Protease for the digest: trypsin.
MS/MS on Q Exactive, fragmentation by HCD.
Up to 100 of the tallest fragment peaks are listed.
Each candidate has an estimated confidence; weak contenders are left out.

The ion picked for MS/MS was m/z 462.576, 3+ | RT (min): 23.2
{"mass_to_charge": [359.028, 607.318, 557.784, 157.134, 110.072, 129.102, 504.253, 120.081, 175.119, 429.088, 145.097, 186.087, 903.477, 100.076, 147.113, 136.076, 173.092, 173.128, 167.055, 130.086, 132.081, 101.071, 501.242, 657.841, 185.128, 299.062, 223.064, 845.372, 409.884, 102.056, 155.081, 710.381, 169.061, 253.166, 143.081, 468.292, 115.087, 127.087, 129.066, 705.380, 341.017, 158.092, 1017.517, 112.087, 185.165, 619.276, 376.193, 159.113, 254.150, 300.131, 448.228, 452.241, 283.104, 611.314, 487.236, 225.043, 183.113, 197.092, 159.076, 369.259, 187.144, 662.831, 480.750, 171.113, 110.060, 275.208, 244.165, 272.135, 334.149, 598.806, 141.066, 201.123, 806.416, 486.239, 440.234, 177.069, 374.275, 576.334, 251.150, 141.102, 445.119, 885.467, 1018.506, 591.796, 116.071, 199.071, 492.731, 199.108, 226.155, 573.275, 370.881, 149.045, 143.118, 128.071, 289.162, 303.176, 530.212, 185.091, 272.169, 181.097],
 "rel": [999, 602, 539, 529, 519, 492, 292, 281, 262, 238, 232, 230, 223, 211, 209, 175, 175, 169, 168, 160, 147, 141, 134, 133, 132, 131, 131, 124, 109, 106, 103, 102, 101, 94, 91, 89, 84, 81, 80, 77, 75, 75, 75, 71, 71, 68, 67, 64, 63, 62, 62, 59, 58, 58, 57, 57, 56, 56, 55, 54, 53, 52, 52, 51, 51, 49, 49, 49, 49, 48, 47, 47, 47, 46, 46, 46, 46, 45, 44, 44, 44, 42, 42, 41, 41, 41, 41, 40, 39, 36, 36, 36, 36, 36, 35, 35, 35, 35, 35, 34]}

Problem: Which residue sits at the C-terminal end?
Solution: R, arginine.

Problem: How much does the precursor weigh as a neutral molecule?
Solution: 1384.706 Da, found by subtracting 1.00728 from the m/z and multiplying the difference by 3.

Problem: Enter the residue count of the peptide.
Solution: Peptide length = 12 residues.

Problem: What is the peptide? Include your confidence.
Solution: ATVIRPEN(+0.98)QSNR
Reliability: high, 99%
Alternatives: nothing close

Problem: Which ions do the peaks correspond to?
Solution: 607.318 [y10²⁺], 557.784 [y9²⁺], 504.253 [y4], 175.119 [y1], 145.097 [a2], 173.092 [b2], 101.071 [immonium Q], 501.242 [y8²⁺], 657.841 [y11²⁺], 845.372 [y7], 102.056 [immonium E], 155.081 [b2-H2O], 158.092 [y1-NH3], 112.087 [immonium R-NH3], 619.276 [y5], 376.193 [y3], 254.150 [b3-H2O], 369.259 [int VIR], 244.165 [a3], 272.135 [y2-NH3], 598.806 [y10-NH3²⁺], 486.239 [y4-H2O], 492.731 [y8-NH3²⁺], 289.162 [y2]

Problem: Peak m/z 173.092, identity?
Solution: m/z 173.092, ion b2, the first 2 residues (AT), charge 1+.

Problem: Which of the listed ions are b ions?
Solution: b2.

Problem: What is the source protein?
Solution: Probable ATP-dependent RNA helicase spindle-E (spn-E, Q9VF26), residues 958 to 969 (shared; other genes: 10).

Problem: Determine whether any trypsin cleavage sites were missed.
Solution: None.